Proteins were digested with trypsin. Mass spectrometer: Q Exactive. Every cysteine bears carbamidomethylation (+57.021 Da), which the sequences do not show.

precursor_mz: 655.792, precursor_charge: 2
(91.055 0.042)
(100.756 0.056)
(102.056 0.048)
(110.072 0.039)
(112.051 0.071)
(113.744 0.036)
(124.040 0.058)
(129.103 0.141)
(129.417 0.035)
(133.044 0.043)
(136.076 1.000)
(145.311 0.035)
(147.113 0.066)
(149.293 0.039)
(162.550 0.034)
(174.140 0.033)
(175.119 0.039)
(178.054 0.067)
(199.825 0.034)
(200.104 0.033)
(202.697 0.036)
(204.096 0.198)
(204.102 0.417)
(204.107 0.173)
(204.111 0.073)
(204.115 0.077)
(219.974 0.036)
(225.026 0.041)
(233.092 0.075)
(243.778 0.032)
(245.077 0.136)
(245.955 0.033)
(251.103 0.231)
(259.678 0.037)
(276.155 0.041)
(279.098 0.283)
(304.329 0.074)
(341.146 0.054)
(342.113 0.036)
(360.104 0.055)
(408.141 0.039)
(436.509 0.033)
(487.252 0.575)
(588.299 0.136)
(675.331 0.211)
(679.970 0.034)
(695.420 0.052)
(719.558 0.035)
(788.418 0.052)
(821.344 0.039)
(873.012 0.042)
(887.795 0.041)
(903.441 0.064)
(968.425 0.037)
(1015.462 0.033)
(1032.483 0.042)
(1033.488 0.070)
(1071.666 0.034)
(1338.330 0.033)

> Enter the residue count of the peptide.
The peptide has 11 residues.

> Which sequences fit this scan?
1. YDEDLSTPNEK (confident, 99%)

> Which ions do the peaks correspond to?
- 102.056: E immonium
- 129.103: y1-H2O+
- 136.076: Y immonium
- 147.113: y1+
- 245.077: internal DE
- 251.103: a2+
- 276.155: y2+
- 279.098: b2+
- 341.146: internal PNE
- 360.104: internal DED
- 408.141: b3+
- 487.252: y4+
- 588.299: y5+
- 675.331: y6+
- 788.418: y7+
- 903.441: y8+
- 1015.462: y9-NH3+
- 1032.483: y9+